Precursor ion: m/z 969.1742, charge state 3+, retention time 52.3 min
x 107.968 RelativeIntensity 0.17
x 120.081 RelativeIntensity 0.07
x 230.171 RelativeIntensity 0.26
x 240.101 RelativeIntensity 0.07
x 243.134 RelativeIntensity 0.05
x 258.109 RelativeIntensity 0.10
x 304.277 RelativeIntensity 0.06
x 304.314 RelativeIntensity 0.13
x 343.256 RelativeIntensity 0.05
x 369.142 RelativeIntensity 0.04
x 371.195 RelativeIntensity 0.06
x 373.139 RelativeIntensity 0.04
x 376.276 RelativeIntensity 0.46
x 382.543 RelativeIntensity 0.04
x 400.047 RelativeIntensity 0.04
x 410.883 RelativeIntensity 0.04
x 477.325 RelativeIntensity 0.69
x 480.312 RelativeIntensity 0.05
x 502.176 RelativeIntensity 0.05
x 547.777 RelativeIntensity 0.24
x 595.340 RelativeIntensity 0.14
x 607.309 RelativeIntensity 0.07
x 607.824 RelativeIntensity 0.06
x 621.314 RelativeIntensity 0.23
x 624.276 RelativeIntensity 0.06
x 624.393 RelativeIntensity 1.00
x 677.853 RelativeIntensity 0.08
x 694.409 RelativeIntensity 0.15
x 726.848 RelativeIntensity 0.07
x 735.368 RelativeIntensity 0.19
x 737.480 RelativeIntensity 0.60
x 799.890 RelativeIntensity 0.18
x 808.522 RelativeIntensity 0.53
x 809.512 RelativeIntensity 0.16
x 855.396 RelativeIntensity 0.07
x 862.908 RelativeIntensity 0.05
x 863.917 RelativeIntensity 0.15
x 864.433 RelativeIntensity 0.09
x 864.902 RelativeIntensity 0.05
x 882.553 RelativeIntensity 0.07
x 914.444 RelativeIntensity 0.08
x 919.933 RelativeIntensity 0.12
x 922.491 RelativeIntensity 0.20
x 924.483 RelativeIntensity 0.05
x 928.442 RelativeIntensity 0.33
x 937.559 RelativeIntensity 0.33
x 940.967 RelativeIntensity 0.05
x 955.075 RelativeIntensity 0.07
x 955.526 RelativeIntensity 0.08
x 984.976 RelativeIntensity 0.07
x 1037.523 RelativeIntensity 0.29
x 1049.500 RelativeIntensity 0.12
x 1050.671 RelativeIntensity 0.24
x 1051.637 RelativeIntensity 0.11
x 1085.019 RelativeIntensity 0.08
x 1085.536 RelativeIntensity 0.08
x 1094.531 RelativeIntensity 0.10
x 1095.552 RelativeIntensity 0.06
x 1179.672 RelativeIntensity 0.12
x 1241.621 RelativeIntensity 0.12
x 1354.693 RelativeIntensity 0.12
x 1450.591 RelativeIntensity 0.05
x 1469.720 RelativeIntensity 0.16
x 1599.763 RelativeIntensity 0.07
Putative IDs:
1) (+229.16)-LHDVNNDGFLDEQELEALFTK(+229.16)	secure
Modified residues: a TMT 6/10/11-plex tag on the N-terminus and a TMT 6/10/11-plex tag on K21; Precursor error: +3.3 ppm; Intensity explained: 78%; Bond coverage: 19 of 20; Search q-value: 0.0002; Taxon: Rattus norvegicus; Residues the ladder does not order: none
Interpreted peaks:
120.081	imm F
230.171	tag ion
243.134	internal-EL
258.109	internal-EQ
343.256	b1
371.195	internal-QEL
373.139	internal-DEQ
376.276	y1
477.325	y2
480.312	b2
502.176	internal-DEQE
547.777	b8^2
595.340	b3
621.314	b9^2
624.393	y3
677.853	b10^2
694.409	b4
726.848	b11-NH3^2
735.368	b11^2
737.480	y4
799.890	b12^2
808.522	y5
855.396	b13-NH3^2
863.917	b13^2
919.933	b14-NH3^2
922.491	b6
928.442	b14^2
937.559	y6
984.976	b15^2
1037.523	b7
1049.500	b16^2
1085.019	b17^2
1094.531	b8
1179.672	y8
1241.621	b9
1354.693	b10
1469.720	b11

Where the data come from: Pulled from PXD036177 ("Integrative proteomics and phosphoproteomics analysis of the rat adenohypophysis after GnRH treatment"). Material from Rattus norvegicus was analysed. Sample details: material: adenohypophysis; multiplexed conditions: negative control and GnRH (gonadorelin) treated. Protein digestion was performed with trypsin. Which instrument and fragmentation? Q Exactive HF and HCD.